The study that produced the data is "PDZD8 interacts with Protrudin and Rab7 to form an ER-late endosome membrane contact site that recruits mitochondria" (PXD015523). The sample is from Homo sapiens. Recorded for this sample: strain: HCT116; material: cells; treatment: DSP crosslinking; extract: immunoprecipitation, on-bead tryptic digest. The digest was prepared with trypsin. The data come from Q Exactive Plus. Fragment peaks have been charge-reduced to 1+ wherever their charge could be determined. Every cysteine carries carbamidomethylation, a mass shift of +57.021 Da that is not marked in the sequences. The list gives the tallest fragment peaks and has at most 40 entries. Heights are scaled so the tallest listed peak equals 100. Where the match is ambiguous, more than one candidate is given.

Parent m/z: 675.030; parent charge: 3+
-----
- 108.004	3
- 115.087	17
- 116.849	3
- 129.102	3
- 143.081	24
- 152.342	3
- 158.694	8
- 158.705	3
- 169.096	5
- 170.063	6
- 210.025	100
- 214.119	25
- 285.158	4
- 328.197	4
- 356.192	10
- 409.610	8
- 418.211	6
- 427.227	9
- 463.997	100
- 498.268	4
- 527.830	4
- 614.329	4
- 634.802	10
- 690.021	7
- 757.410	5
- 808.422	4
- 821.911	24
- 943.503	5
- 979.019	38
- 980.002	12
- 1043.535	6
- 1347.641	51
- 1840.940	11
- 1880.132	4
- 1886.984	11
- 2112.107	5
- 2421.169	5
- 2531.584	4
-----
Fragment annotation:
- b2, 143.081
- b3, 214.119
- b4, 285.158
- b5, 356.192
- b6, 427.227
- b7, 498.268
- y1-18, 129.102
- a2, 115.087
- a5, 328.197
Rank 1: AAAAAAAAAATAAWTGTTFTKK
Estimated confidence: likely, 80%
Observed mass: 2022.068 Da